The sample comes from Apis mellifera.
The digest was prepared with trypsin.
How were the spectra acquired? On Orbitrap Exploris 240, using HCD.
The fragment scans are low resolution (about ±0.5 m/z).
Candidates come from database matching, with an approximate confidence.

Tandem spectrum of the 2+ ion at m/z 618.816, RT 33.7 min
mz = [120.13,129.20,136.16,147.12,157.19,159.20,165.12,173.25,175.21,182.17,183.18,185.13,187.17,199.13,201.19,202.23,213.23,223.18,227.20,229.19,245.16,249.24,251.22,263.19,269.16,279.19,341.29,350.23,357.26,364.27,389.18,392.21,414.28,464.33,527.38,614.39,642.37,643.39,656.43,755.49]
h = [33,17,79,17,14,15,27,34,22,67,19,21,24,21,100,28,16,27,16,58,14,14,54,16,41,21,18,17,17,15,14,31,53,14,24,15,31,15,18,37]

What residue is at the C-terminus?
Tyrosine [Y].

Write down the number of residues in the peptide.
10 amino acid residues.

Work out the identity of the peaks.
y1 182.17; y2 269.16; b2 229.19; b3 392.21; b5 642.37; b6 755.49; y1-NH3 165.12; a2 201.19; a3 364.27; a5 614.39; Imm-Y 136.16; b5 isotope 643.39

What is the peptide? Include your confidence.
1. VEYLHLVNSY | 0.99